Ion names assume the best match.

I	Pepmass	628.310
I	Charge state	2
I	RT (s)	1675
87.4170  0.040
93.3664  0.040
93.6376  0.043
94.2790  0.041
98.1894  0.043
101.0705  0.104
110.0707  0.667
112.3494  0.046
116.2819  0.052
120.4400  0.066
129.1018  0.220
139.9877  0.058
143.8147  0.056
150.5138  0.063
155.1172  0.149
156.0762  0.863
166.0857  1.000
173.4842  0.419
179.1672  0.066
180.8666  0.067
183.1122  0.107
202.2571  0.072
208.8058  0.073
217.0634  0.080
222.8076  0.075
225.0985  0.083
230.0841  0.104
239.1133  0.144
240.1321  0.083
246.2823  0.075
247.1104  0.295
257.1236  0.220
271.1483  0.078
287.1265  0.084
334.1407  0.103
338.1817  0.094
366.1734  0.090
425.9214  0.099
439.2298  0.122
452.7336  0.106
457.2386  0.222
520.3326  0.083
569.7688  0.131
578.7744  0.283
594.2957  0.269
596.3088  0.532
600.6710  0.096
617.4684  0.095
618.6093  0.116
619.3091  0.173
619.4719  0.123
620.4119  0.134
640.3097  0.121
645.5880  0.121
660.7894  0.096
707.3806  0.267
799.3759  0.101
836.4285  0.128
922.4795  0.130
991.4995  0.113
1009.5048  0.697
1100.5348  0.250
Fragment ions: 156.0762: y1 +H, 257.1236: y2 +T, 457.2386: y4 +SL, 594.2957: y5 +H, 707.3806: y6 +L, 922.4795: y8 +SQ, 1009.5048: y9 +S, 578.7744: y10++ +M(+15.99), 247.1104: b2 +VM(+15.99), 334.1407: b3 +S, 799.3759: b7, 1100.5348: b10 +SLT, 239.1133: y2-H2O, 439.2298: y4-H2O, 452.7336: y8-H2O++, 991.4995: y9-H2O, 569.7688: y10-H2O++, 183.1122: b2-CH4SO, 596.3088: precursor-CH4SO++, 619.3091: precursor-H2O++, 225.0985: internal HS, 338.1817: internal LHS, 101.0705: imm Q, 110.0707: imm H
Proposed sequence: VM(+15.99)SSQLHSLTH
Posterior probability: 0.99
Molecular formula: C52H86N16O18S
Bonds covered: 8 of 10

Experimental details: The sample was obtained from Homo sapiens. Recorded for this sample: run type: fraction series; strain: SK-N-MC expressing HLA-A*02:01; material: cells; health: Ewing sarcoma; treatment: interferon gamma; dose: 100 IU/mL; time: 24 h; extract: HLA class I peptides (bb7.2 immunoprecipitation); fraction: 4. A protease was not used on the sample before the peptides were measured. Fragmentation: HCD; instrument: Orbitrap Fusion.